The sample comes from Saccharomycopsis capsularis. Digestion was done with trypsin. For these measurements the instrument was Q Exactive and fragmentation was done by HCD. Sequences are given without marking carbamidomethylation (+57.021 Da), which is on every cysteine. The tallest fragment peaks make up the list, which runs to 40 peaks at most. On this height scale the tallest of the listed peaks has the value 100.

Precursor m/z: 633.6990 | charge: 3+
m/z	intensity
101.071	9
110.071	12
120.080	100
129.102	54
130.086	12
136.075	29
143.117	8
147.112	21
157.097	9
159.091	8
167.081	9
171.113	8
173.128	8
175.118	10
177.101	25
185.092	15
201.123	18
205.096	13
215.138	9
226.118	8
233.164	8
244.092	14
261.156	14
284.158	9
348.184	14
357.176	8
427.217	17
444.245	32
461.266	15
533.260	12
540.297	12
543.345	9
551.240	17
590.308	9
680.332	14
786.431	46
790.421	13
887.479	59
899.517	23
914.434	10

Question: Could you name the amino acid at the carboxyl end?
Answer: Lysine, symbol K.

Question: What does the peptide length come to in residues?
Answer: It has 17 residues.

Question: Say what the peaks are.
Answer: imm Q at 101.071 | y1-H2O at 129.102 | y1-NH3 at 130.086 | y1 at 147.112 | y2 at 261.156 | y3 at 348.184 | int IQD at 357.176 | int PSLE at 427.217 | y8(2+) at 444.245 | y4 at 461.266 | int PSLEL at 540.297 | b5 at 543.345 | y5 at 590.308 | b7 at 786.431 | y7 at 790.421 | y8 at 887.479 | b8 at 899.517

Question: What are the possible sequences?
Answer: KISTIQDILPSLELSNK
ID confidence: 0.99

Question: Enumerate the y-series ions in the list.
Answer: y1, y2, y3, y4, y5, y7 and y8.

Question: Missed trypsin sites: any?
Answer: 1, located after K1.

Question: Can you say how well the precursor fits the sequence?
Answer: Using the theoretical m/z of 633.6981, one obtains an error of +1.4 ppm.

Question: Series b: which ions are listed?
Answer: b5, b7 and b8.